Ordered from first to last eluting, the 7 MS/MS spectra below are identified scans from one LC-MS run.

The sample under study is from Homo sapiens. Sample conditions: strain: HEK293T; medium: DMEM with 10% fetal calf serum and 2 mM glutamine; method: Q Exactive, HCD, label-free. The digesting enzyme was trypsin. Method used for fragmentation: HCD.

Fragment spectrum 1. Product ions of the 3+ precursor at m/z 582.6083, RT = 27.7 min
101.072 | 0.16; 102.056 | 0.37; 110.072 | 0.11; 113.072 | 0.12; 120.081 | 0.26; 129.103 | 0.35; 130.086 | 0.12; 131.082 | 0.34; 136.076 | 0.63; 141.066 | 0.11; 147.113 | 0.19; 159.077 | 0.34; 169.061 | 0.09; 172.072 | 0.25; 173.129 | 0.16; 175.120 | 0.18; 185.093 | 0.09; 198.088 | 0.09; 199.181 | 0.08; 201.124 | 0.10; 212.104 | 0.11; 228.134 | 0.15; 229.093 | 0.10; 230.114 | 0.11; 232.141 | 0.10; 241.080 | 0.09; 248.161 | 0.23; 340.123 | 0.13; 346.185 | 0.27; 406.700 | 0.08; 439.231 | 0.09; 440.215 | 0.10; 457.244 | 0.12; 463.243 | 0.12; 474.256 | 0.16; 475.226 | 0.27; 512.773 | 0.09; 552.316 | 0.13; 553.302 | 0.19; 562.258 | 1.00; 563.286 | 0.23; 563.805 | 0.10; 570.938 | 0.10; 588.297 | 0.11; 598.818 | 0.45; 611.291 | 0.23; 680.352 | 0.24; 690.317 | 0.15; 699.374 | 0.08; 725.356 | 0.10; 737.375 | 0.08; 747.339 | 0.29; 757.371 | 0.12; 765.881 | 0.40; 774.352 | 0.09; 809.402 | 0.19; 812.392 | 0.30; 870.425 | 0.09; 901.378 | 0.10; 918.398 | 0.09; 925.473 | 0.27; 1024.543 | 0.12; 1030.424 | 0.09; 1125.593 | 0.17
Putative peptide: QTLNLEEGNGQSENGR
How sure: near certain
Precursor mass error: +3.1 ppm
Explained peaks: y(1) = 175.120, y(2) = 232.141, y(3) = 346.185, y(4) = 475.226, y(5) = 562.258, y(6) = 690.317, y(7) = 747.339, y(9) = 918.398, b(2) = 230.114, b(4) = 457.244, b(6) = 699.374, y(9)-NH3 = 901.378, y(10)-NH3 = 1030.424, b(2)-H2O = 212.104, b(4)-H2O = 439.231, b(4)-NH3 = 440.215, b(5)-H2O = 552.316, b(5)-NH3 = 553.302, a(1) = 101.072, int(GNG) = 229.093, Imm-E = 102.056

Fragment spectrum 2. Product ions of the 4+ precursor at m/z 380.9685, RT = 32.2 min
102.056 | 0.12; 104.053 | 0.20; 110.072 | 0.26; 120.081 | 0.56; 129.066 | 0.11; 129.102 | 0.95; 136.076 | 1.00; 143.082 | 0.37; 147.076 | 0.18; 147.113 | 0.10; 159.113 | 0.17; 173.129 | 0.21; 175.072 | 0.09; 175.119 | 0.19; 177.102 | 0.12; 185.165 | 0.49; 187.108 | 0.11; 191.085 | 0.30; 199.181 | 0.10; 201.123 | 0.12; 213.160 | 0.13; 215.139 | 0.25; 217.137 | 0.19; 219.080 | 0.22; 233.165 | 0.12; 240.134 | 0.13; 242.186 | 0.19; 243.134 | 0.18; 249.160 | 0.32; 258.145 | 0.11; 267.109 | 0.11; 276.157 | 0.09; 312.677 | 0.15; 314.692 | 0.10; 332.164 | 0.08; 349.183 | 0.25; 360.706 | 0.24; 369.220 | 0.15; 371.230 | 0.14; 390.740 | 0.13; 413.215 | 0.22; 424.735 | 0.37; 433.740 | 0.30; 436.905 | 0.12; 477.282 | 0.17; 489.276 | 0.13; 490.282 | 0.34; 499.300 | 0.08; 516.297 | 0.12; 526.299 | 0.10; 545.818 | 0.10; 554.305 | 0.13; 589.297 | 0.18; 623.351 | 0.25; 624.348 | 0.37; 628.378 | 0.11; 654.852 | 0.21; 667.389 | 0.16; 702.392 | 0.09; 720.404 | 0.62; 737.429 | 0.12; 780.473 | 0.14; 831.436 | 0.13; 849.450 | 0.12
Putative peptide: VLSMLKEPPLHEK
How sure: near certain
Precursor mass error: +1.1 ppm
Explained peaks: y(1) = 147.113, y(2) = 276.157, y(3) = 413.215, y(4) = 526.299, y(5) = 623.351, y(6) = 720.404, y(6)(2+) = 360.706, y(7) = 849.450, y(8)(2+) = 489.276, y(9)(2+) = 545.818, y(11)(2+) = 654.852, y(11)(3+) = 436.905, b(2) = 213.160, y(1)-H2O = 129.102, y(2)-H2O = 258.145, y(6)-H2O = 702.392, y(7)-H2O = 831.436, a(2) = 185.165, int(LSM) = 332.164, int(LKE) = 371.230, Imm-E = 102.056, Imm-M = 104.053, Imm-H = 110.072
Apparently also in the isolation window: YIEIFKSSR/3 at m/z 381.55, with y(1) = 175.119, y(3) = 349.183, y(4) = 477.282, y(5) = 624.348, y(6) = 737.429

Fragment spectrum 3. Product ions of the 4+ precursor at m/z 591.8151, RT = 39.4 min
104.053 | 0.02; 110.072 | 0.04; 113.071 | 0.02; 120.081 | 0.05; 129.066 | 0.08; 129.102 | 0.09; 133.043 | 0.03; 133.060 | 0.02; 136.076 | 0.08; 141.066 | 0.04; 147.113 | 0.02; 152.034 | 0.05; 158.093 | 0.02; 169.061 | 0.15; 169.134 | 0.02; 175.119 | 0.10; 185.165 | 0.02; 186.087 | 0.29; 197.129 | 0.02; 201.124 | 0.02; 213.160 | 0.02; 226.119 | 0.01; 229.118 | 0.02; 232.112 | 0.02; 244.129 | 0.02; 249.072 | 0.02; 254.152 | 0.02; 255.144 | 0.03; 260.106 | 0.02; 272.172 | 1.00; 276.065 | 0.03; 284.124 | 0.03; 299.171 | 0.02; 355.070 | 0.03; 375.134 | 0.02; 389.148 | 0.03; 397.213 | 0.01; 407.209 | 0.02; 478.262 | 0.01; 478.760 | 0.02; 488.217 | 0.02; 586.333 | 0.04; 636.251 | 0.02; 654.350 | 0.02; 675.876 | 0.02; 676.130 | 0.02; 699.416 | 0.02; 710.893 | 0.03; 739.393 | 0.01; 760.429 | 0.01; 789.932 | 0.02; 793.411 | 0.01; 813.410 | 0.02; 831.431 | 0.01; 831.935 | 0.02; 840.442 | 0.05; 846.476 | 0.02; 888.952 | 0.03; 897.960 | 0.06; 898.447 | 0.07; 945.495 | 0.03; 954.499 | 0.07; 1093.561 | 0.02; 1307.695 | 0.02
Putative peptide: GQLDC[Carbamidomethyl]VITLHKDQDLIKDPR
How sure: very likely
Precursor mass error: +1.9 ppm
Explained peaks: y(1) = 175.119, y(2) = 272.172, y(13)(2+) = 789.932, y(14)(2+) = 846.476, b(2) = 186.087, b(3) = 299.171, y(2)-NH3 = 255.144, b(2)-NH3 = 169.061, a(2) = 158.093, int(VI-CO) = 185.165, int(LD-CO) = 201.124, int(VI) = 213.160, int(LD) = 229.118, int(C[Carbamidomethyl]V-CO) = 232.112, int(KD) = 244.129, int(C[Carbamidomethyl]V) = 260.106, int(DC[Carbamidomethyl]) = 276.065, int(DC[Carbamidomethyl]V) = 375.134, int(LDC[Carbamidomethyl]) = 389.148, int(LDC[Carbamidomethyl]V) = 488.217, Imm-H = 110.072, Imm-C(cam) = 133.043

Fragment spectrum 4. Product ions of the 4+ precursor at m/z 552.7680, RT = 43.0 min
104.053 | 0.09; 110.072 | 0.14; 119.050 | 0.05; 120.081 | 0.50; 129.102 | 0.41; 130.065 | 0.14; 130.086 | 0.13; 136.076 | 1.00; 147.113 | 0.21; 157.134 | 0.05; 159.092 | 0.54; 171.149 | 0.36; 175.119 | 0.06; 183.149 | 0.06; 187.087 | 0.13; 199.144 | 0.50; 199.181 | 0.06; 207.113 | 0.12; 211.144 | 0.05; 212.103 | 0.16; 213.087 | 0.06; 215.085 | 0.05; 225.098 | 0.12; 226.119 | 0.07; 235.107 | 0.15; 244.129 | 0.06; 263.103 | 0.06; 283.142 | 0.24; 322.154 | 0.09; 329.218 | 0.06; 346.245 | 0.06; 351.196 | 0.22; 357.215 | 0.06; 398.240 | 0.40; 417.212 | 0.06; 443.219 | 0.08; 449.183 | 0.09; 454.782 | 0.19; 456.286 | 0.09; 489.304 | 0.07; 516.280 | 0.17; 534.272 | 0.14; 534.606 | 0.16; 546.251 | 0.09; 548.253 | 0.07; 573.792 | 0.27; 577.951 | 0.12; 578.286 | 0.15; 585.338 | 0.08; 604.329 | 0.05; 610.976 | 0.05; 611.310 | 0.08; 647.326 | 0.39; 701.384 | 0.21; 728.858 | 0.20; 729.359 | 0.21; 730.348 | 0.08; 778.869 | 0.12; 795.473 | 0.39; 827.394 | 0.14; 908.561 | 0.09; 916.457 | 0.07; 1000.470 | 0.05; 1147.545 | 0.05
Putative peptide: YAMTVWYFDAEERAEAKK
How sure: very likely
Precursor mass error: +3.2 ppm
Explained peaks: y(1) = 147.113, y(3) = 346.245, y(9)(2+) = 516.280, y(10)(2+) = 573.792, y(11)(2+) = 647.326, y(12)(2+) = 728.858, b(2) = 235.107, y(1)-H2O = 129.102, y(1)-NH3 = 130.086, y(3)-NH3 = 329.218, b(4)-H2O = 449.183, a(2) = 207.113, Imm-M = 104.053, Imm-F = 120.081, Imm-Y = 136.076, Imm-W = 159.092, y(12)(2+) isotope = 729.359

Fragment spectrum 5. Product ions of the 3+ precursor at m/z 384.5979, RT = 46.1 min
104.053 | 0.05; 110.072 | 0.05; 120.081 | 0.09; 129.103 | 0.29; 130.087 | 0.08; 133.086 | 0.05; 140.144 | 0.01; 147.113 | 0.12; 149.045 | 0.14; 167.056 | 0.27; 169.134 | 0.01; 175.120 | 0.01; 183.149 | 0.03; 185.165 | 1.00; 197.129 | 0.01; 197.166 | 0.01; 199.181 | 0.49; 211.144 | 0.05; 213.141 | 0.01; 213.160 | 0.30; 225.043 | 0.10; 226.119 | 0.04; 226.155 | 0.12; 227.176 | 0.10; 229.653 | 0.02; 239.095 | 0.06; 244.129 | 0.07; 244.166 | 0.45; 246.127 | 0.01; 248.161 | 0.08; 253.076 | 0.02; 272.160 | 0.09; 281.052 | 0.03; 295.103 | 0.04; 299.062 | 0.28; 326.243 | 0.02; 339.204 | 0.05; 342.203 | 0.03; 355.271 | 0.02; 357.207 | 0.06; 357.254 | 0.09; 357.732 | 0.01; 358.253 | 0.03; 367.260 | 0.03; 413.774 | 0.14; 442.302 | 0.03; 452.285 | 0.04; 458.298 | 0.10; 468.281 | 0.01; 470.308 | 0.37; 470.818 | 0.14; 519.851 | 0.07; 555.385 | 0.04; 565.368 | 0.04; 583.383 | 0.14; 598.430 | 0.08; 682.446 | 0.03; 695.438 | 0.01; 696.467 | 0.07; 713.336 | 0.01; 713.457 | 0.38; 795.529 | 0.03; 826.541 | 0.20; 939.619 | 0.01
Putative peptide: LVLIDKLLPK
How sure: near certain
Precursor mass error: +2.5 ppm
Explained peaks: y(1) = 147.113, y(2) = 244.166, y(5) = 598.430, y(6) = 713.457, y(7) = 826.541, y(7)(2+) = 413.774, y(8) = 939.619, y(9)(2+) = 519.851, b(2) = 213.160, b(3) = 326.243, b(6) = 682.446, b(7) = 795.529, y(1)-H2O = 129.103, y(1)-NH3 = 130.087, y(2)-H2O = 226.155, a(2) = 185.165, int(LP-CO) = 183.149, int(LI-CO) = 199.181, int(LP) = 211.144, int(LI) = 227.176, int(DK) = 244.129, int(LID) = 342.203, int(KLL) = 355.271

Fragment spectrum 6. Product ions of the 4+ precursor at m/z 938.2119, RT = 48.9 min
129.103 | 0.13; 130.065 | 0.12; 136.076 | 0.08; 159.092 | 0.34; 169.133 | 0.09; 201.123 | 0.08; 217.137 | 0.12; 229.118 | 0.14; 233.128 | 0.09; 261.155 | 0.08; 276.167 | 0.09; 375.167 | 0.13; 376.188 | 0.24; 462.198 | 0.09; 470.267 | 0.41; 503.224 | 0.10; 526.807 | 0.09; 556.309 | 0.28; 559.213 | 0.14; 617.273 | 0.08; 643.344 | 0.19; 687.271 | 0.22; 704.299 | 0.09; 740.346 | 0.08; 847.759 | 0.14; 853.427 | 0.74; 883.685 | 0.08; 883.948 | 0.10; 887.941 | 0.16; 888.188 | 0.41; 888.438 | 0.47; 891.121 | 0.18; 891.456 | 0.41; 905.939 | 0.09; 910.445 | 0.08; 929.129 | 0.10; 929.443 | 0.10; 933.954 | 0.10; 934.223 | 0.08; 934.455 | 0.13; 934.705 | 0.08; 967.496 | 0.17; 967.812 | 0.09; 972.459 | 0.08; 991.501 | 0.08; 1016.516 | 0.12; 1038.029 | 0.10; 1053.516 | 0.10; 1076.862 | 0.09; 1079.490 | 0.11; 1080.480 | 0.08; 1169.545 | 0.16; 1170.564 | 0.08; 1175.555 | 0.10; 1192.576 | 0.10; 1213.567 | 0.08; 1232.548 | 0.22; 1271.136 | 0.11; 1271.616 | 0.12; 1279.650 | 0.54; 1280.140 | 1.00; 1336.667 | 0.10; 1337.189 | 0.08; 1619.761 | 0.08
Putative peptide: GGSPYNQFDIIPGDTLGGHTGPAGDSWLPAKSPPTNK
How sure: very likely
Precursor mass error: +1.7 ppm
Explained peaks: y(2) = 261.155, y(5) = 556.309, y(6) = 643.344, y(9)(2+) = 470.267, y(10)(2+) = 526.807, y(21)(2+) = 1038.029, y(26)(2+) = 1279.650, y(26)(3+) = 853.427, y(27)(3+) = 891.121, y(34)(4+) = 887.941, b(5) = 462.198, b(7) = 704.299, b(10) = 1079.490, b(11) = 1192.576, y(1)-H2O = 129.103, y(26)-NH3(2+) = 1271.136, b(6)-NH3 = 559.213, b(7)-NH3 = 687.271, b(11)-NH3 = 1175.555, b(12)-H2O = 1271.616, precursor-NH3(4+) = 933.954, int(PYN) = 375.167, int(FDI) = 376.188, int(PYNQ) = 503.224, Imm-Y = 136.076, Imm-W = 159.092, y(34)(4+) isotope = 888.188, y(34)(4+) 2nd isotope = 888.438, y(27)(3+) isotope = 891.456, y(26)(2+) isotope = 1280.140

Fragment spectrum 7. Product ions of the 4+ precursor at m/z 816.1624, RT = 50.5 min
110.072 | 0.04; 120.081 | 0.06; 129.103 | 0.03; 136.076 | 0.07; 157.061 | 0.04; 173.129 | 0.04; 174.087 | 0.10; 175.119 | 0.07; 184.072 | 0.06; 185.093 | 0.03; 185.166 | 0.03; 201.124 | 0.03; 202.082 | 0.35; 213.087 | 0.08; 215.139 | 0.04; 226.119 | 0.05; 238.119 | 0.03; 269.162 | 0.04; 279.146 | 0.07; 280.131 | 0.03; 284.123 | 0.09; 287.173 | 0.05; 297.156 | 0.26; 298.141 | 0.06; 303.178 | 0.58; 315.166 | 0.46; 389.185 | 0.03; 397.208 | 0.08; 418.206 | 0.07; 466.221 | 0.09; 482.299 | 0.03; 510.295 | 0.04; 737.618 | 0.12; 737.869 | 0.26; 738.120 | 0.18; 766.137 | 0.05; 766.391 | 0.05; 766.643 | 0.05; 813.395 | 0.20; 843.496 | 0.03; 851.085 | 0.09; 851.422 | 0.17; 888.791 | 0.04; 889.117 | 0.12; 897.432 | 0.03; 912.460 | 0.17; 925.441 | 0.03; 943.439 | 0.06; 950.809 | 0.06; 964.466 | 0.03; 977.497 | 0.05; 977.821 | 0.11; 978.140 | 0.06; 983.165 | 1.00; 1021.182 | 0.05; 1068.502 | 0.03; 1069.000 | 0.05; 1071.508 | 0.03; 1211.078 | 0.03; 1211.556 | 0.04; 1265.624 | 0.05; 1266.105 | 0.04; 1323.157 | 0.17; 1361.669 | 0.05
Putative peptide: NSLPDALLPNLLDRTPNEEIDRQNDDQR
How sure: very likely
Precursor mass error: +5.6 ppm
Explained peaks: y(1) = 175.119, y(2) = 303.178, y(3) = 418.206, y(7)(2+) = 466.221, y(15)(2+) = 943.439, y(20)(3+) = 813.395, y(21)(3+) = 851.085, y(22)(3+) = 888.791, y(23)(3+) = 912.460, y(24)(3+) = 950.809, y(25)(3+) = 983.165, y(25)(4+) = 737.618, b(2) = 202.082, b(3) = 315.166, y(20)-NH3(2+) = 1211.078, b(2)-H2O = 184.072, b(3)-H2O = 297.156, b(3)-NH3 = 298.141, a(2) = 174.087, a(3) = 287.173, int(SL-CO) = 173.129, int(PD-CO) = 185.093, int(SL) = 201.124, int(PD) = 213.087, int(PDA) = 284.123, int(LPDA) = 397.208, int(PDALL) = 510.295, y(25)(4+) isotope = 737.869, y(25)(4+) 2nd isotope = 738.120, y(21)(3+) isotope = 851.422